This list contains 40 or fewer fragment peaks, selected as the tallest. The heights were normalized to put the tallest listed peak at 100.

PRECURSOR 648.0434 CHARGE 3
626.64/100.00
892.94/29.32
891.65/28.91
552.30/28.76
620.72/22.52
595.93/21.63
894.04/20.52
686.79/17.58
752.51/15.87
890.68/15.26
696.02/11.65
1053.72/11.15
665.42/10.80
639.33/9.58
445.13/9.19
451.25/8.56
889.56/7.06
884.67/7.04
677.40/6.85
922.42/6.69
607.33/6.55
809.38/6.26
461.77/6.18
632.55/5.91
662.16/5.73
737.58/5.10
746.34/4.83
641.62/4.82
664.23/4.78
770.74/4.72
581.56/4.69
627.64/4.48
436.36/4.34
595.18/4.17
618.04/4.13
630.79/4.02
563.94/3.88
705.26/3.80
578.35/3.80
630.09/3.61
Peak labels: 445.13 (y_5²⁺), 451.25 (y_1), 461.77 (b_5²⁺), 552.30 (y_2), 595.93 (b_7²⁺), 639.33 (b_8²⁺), 665.42 (y_3), 686.79 (b_9-H2O²⁺), 696.02 (b_9²⁺), 752.51 (y_4), 809.38 (b_4), 889.56 (y_5), 922.42 (b_5), 1053.72 (b_6)
Potential peptides:
1. [iTRAQ8plex]-M[Oxidation]FPLLMHSLTK[iTRAQ8plex] (0.90)
2. [iTRAQ8plex]-MFP[Oxidation]LLMHSLTK[iTRAQ8plex] (0.05)
These differ only in where the modification sits.
PTMs: an iTRAQ 8-plex tag on the N-terminus, oxidation on M1 and an iTRAQ 8-plex tag on K11 | Molecular formula: C75[13C]14H148N20[15N]2O21S2 | Monoisotopic mass: 1941.1041 Da | Mass error: +2.2 ppm | Explained intensity: 35% | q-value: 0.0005 | Stretches of unproven order: M1-L4

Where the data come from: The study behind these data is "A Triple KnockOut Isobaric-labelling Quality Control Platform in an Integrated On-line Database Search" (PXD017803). Taxon: Saccharomyces cerevisiae. The proteins underwent trypsin digestion. Note that fragmentation was by CID. Fragment m/z values are accurate only to about 0.5.